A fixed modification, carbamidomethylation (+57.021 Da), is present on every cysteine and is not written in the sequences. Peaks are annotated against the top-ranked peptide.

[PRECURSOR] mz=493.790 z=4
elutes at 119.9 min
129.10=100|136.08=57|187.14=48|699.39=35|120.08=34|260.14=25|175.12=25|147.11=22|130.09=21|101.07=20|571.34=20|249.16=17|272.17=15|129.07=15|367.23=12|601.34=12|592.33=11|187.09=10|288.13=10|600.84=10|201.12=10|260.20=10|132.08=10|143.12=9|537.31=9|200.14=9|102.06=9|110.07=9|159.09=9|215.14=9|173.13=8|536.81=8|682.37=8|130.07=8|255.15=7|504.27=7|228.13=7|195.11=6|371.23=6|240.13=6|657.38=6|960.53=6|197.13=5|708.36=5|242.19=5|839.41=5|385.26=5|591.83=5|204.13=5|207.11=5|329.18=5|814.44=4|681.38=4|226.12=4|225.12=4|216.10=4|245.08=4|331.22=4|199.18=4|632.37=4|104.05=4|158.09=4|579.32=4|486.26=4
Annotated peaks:
imm. Q	101.07
imm. E	102.06
y1-18	129.10
y1-17	130.09
y1	147.11
a2	187.14
b2-18	197.13
b2	215.14
y2-18	242.19
y2	260.20
y3-18	371.23
y4-18	486.26
y4	504.27
y9(2+)	537.31
y5	632.37
y8	960.53
Sequence: TLKELGEKISQLKDELK, probability 90%
PTMs: none | Calculated mass: 1971.1252 Da | Taxon: Homo sapiens | Measured neutral mass: 1971.131 Da | Residues whose order the peaks leave open: T1-L2, K3-K8, S10-L12, D14-E15

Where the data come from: Organism(s): Homo sapiens. Sample details: material: peripheral blood mononuclear cells; treatment: inflammatory stimulation; extract: nuclear proteins; method: Q Exactive LC-MS/MS. Digested with trypsin. Dissociation method: HCD.